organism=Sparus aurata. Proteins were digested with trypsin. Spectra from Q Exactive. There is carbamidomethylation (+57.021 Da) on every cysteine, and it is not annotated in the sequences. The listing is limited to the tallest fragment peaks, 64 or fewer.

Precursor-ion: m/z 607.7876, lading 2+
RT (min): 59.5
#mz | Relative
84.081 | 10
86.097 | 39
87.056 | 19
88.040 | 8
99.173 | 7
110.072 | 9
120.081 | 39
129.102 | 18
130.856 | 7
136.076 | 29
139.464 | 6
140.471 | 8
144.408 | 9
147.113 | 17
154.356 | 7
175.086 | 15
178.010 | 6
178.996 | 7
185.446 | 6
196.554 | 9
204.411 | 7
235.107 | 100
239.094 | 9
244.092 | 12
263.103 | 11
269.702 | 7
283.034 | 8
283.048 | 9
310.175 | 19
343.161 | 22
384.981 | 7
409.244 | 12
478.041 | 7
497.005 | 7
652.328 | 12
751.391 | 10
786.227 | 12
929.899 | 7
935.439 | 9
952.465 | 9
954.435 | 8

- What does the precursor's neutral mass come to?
  1213.561 Da, found by subtracting 1.00728 from the m/z and multiplying the difference by 2.

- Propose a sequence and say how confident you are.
  DFNSVNEVYK, 99%

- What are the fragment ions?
  a2+ 235.107 | F immonium 120.081 | Y immonium 136.076 | int(VNE) 343.161 | N immonium 87.056 | y2+ 310.175 | y1-H2O+ 129.102 | y1+ 147.113 | y5+ 652.328 | int(NE) 244.092 | y3+ 409.244 | b2+ 263.103 | K-NH3 immonium 84.081 | y6+ 751.391 | y8-NH3+ 935.439 | y8+ 952.465 | a1+ 88.040

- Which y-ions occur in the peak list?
  y1, y2, y3, y5, y6 and y8.

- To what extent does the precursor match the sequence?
  The m/z should be 607.7880 in theory, so the error is -0.7 ppm.

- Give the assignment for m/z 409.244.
  m/z 409.244 represents y3+, namely the last 3 residues (VYK), charge 1+.